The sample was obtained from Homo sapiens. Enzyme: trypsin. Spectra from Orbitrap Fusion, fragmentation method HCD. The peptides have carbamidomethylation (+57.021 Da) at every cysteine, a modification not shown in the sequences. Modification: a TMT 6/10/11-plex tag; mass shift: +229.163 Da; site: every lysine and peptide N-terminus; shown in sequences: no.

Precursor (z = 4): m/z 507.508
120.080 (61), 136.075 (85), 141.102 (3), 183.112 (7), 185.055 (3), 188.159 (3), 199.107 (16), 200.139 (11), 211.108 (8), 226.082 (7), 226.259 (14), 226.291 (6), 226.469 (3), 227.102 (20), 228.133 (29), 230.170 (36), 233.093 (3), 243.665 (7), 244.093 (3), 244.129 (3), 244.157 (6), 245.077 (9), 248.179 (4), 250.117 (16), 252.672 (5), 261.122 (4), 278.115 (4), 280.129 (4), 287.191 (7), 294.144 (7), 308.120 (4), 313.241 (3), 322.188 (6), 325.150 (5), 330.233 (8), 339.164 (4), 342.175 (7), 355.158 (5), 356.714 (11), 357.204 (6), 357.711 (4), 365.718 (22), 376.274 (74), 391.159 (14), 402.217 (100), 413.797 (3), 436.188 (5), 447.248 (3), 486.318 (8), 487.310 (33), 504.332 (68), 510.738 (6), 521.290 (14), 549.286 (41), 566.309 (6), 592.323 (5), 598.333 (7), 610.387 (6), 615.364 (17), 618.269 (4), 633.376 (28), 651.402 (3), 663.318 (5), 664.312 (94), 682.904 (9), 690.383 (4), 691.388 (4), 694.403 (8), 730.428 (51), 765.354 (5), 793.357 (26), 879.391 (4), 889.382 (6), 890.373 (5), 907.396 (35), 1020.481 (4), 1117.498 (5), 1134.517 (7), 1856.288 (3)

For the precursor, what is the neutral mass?
It comes to 2026.003 Da, via (m/z − 1.00728) × 4.

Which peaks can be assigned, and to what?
{"immonium F": 120.080, "immonium Y": 136.075, "internal PE-CO": 199.107, "internal NL-CO": 200.139, "internal EN-H2O": 226.082, "internal PE": 227.102, "internal NL": 228.133, "whole tag": 230.170, "internal EN": 244.093, "y2-NH3++": 244.157, "internal DE": 245.077, "internal NY-CO": 250.117, "y2++": 252.672, "internal YP": 261.122, "internal NY": 278.115, "b1": 287.191, "internal NLN": 342.175, "internal PEQ": 355.158, "y4-H2O++": 356.714, "y4-NH3++": 357.204, "y4++": 365.718, "y1": 376.274, "b2": 402.217, "y5++": 447.248, "y2-NH3": 487.310, "y2": 504.332, "a3": 521.290, "b3": 549.286, "y3-H2O": 615.364, "y3": 633.376, "b4": 664.312, "y4": 730.428, "b5": 793.357, "b6-H2O": 889.382, "b6-NH3": 890.373, "b6": 907.396, "b7": 1020.481, "b8-NH3": 1117.498, "b8": 1134.517}

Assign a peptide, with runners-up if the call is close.
1. GDFDENLNYPEQK 0.99

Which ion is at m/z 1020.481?
m/z 1020.481 is assigned as b7, that is, the first 7 residues (GDFDENL), charge 1+.